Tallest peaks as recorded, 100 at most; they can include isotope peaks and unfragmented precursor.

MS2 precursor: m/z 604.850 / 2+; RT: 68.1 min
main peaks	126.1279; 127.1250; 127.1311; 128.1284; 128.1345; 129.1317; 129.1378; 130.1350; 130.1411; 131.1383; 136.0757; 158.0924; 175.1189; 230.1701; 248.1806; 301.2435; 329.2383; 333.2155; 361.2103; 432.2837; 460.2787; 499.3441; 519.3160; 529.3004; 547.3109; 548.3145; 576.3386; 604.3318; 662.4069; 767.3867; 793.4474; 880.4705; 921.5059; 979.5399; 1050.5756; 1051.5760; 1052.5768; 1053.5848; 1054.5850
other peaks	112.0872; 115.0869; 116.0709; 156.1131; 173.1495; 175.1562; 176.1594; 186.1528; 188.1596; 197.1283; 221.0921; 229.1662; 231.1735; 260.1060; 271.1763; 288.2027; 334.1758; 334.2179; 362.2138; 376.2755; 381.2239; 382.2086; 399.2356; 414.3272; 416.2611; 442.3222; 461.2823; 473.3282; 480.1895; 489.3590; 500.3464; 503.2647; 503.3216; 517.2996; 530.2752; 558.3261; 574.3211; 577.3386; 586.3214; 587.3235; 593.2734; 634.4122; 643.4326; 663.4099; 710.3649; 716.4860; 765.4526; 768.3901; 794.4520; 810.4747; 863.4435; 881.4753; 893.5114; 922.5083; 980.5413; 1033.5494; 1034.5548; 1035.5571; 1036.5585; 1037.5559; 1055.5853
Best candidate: (tmt)-VLGYMQLR - 0.99
Modified residues: a TMT 6/10/11-plex tag on the N-terminus | Theoretical neutral mass: 1207.6950 Da | Explained intensity: 63% | Precursor neutral mass: 1207.685 Da | Order not shown by the fragments: none
Fragment assignments: 175.1189 -> y1, 288.2027 -> y2, 416.2611 -> y3, 710.3649 -> y5, 767.3867 -> y6, 880.4705 -> y7, 329.2383 -> b1, 442.3222 -> b2, 499.3441 -> b3, 662.4069 -> b4, 793.4474 -> b5, 921.5059 -> b6, 158.0924 -> y1-NH3, 271.1763 -> y2-NH3, 399.2356 -> y3-NH3, 530.2752 -> y4-NH3, 863.4435 -> y7-NH3, 301.2435 -> a1, 414.3272 -> a2, 634.4122 -> a4, 765.4526 -> a5, 893.5114 -> a6, 221.0921 -> int(GY), 260.1060 -> int(MQ), 334.1758 -> int(LGY), 480.1895 -> int(GYMQ), 112.0872 -> imm. R-NH3, 136.0757 -> imm. Y, 230.1701 -> whole tag, 126.1279 -> reporter ion, 127.1250 -> reporter ion, 127.1311 -> reporter ion, 128.1284 -> reporter ion, 128.1345 -> reporter ion, 129.1317 -> reporter ion, 129.1378 -> reporter ion, 130.1350 -> reporter ion, 130.1411 -> reporter ion, 131.1383 -> reporter ion, 231.1735 -> whole tag isotope, 500.3464 -> b3 isotope, 663.4099 -> b4 isotope, 768.3901 -> y6 isotope, 794.4520 -> b5 isotope, 881.4753 -> y7 isotope, 922.5083 -> b6 isotope

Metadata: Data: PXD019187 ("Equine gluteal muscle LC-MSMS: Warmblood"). The sample was sourced from Equus caballus. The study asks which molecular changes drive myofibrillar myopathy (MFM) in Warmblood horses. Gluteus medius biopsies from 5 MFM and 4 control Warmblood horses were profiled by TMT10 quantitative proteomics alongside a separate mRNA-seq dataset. Recorded for this sample: strain: Warmblood; material: gluteus medius muscle; mixed groups: myofibrillar myopathy and control horses in one TMT10 set; extract: RIPA buffer protein extract, tryptic peptides. The peptides result from digestion with trypsin. Spectrometer: Q Exactive HF.